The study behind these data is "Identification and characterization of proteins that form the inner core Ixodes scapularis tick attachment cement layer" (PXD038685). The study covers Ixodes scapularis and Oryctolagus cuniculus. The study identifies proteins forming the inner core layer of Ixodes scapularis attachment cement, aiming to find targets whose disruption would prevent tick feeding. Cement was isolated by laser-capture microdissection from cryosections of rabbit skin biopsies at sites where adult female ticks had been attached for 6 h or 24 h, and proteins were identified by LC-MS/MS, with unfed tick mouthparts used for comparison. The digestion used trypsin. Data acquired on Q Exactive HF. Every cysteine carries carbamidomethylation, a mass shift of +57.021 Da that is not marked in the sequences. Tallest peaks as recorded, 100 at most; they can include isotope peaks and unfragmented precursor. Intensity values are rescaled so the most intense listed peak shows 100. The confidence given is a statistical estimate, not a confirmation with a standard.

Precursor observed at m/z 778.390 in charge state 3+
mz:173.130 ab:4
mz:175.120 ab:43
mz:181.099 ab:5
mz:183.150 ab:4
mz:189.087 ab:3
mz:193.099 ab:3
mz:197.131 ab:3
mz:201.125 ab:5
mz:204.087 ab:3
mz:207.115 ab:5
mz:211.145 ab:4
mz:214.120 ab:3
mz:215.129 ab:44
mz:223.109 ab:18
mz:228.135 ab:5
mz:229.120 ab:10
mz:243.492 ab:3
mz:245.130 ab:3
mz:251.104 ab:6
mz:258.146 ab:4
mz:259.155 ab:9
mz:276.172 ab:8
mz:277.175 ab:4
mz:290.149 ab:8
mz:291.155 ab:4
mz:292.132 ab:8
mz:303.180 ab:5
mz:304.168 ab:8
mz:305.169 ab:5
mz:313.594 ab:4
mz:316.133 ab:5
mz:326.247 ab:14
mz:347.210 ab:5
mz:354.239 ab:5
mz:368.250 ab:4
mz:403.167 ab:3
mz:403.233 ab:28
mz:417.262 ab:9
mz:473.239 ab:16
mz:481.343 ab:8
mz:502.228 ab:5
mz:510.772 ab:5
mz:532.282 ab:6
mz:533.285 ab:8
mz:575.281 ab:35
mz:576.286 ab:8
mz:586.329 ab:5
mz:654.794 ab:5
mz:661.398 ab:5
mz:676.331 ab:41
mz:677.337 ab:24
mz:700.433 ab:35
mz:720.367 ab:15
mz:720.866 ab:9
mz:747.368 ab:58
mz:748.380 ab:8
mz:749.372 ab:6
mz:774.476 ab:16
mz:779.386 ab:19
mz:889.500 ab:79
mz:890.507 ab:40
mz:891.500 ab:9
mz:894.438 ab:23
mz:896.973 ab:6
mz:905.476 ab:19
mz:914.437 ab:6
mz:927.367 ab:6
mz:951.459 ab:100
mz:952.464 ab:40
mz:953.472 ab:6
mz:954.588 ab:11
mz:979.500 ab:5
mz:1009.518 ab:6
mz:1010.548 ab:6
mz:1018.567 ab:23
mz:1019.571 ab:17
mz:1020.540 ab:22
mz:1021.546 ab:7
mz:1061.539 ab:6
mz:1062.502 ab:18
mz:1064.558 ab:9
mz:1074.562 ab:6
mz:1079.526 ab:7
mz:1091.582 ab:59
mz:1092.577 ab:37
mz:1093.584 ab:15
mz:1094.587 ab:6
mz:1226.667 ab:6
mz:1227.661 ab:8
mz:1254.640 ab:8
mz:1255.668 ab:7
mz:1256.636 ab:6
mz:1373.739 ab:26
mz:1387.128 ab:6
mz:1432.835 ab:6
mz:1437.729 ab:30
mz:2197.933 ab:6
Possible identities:
1) RLFPFLDMAYQGFATGDIDR - 99%
Chemical formula: C107H157N27O30S
Theoretical neutral mass: 2332.1310 Da
Matched intensity: 60%
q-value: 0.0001
Order not shown by the fragments: R1-F3, P4-L6, G16-D17
What each peak is: {"175.12": "y1", "290.15": "y2", "403.23": "y3", "575.28": "y5", "676.33": "y6", "747.37": "y7", "894.44": "y8", "951.46": "y9", "1079.53": "y10", "417.26": "b3", "774.48": "b6", "889.50": "b7", "1020.54": "b8", "510.77": "b8^2", "1091.58": "b9", "1254.64": "b10", "720.37": "b12^2", "1062.50": "y10-NH3", "1074.56": "b9-NH3", "201.13": "LD-CO internal", "229.12": "LD internal", "245.13": "FP internal", "292.13": "YQ internal", "473.24": "PFLD internal", "291.16": "y2 iso1", "576.29": "y5 iso1", "677.34": "y6 iso1", "720.87": "b12^2 iso1", "890.51": "b7 iso1", "952.46": "y9 iso1", "953.47": "y9 iso2", "1021.55": "b8 iso1", "1092.58": "b9 iso1", "1093.58": "b9 iso2", "1094.59": "b9 iso3"}